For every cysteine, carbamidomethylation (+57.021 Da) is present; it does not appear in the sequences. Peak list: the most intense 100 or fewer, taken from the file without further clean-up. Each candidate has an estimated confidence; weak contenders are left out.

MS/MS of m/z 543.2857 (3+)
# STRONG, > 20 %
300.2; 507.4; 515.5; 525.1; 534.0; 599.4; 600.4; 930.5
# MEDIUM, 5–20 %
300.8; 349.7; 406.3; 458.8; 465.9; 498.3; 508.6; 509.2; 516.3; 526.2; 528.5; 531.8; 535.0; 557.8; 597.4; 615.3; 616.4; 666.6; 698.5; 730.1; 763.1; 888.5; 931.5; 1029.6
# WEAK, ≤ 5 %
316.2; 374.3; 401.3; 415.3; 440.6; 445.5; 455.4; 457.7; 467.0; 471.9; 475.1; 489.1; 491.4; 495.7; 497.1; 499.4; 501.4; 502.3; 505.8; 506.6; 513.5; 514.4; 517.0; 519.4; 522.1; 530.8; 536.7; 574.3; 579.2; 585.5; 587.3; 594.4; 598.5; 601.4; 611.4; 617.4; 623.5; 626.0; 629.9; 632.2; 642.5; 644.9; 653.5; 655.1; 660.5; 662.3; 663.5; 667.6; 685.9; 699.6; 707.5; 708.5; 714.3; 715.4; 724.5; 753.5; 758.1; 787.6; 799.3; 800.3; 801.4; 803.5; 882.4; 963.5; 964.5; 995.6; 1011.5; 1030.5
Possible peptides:
  ITETAVWEVPQAQR	near certain
Mods: none | Calculated monoisotopic mass: 1626.8366 Da | Precursor mass error: -0.8 ppm | Cleavages seen: 6 of 13 | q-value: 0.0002 | Protein: U3 small nucleolar RNA-associated protein 22 (CHLRE_07g332800v5, A0A2K3DK03) | Position in protein: 744-757 | Precursor neutral mass: 1626.835 Da | Residues whose order the peaks leave open: I1-V6, A12-R14
Peak identities: 374.3 y3 +AQR, 502.3 y4 +Q, 599.4 y5 +P, 300.2 y5^2+, 507.4 y8^2+ +WEV, 615.3 b6, 801.4 b7 +W, 930.5 b8 +E, 465.9 b8^2+, 1029.6 b9 +V, 515.5 b9^2+, 316.2 a3, 498.3 b5-H2O or y8-H2O^2+, 600.4 y5 13C, 616.4 b6 13C, 931.5 b8 13C, 1030.5 b9 13C

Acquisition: Sample species: Chlamydomonas reinhardtii. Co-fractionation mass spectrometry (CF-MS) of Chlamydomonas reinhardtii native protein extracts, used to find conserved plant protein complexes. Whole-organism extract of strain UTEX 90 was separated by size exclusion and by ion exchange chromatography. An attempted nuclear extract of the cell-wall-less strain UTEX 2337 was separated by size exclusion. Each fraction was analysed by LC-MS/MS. Recorded for this sample: run type: fraction series; strain: UTEX 2337 (cell wall-less); material: whole cells; extract: nuclear extract (CelLytic PN kit); method: size exclusion fractionation (BioSep-SEC-s4000), Orbitrap Fusion; fraction: 27. Peptides were produced with trypsin as the protease. The fragment scans are low resolution (about ±0.5 m/z).